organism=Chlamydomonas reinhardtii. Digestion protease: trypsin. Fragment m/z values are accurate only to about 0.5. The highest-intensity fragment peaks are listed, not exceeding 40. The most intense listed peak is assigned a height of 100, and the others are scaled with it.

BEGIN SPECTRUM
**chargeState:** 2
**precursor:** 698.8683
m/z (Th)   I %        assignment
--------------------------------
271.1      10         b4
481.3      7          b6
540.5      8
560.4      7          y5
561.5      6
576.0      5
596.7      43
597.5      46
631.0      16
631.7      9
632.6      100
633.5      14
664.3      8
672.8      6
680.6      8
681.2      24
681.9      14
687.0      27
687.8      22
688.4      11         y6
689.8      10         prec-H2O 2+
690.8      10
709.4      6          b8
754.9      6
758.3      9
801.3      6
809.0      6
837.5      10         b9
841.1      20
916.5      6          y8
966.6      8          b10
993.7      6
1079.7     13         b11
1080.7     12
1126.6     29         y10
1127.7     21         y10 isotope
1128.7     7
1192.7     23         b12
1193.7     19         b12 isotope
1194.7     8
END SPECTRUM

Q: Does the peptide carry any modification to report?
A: Negative.

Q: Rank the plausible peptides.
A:
* GAAAPLDLQELLAD, probability 0.99

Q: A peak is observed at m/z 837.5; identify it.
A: The ion b9 accounts for m/z 837.5: the first 9 residues (GAAAPLDLQ), charge 1+.

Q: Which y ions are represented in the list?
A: y5, y6, y8 and y10.

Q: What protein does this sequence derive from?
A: CoA carboxyltransferase N-terminal domain-containing protein (CHLRE_12g484000v5, A0A2K3D1L8), residues 402 to 415.

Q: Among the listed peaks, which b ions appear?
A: b4, b6, b8, b9, b10, b11 and b12.